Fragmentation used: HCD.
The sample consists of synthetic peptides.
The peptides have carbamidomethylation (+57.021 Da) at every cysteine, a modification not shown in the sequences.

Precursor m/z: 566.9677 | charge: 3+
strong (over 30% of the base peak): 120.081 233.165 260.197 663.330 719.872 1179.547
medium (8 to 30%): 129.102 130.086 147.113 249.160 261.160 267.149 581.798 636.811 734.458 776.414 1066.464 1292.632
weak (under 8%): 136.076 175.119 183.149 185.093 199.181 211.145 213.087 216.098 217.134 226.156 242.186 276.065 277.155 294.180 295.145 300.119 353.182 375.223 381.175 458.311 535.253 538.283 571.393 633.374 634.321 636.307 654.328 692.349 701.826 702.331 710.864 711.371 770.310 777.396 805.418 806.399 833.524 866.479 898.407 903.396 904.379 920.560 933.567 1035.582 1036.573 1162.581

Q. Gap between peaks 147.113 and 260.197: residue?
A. The interval measures 113.084 and matches leucine or isoleucine (L/I), residue mass 113.084.

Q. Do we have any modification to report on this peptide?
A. No modifications to list.

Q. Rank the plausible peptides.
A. FIIYSIRGDVCDLK
Confidence: 0.99
Alternatives: none in contention

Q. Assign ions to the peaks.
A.
immonium F	120.08
y1-H2O	129.10
y1-NH3	130.09
immonium Y	136.08
y1	147.11
a2	233.17
y2-H2O	242.19
IY-CO internal	249.16
y2	260.20
b2	261.16
CD internal	276.07
IY internal	277.16
y3	375.22
y4	535.25
y9^2	538.28
y10^2	581.80
y5	634.32
b11-NH3^2	654.33
y11^2	663.33
y12-H2O^2	710.86
y12-H2O^2 M+1	711.37
y12^2	719.87
y13^2	776.41
y10	1162.58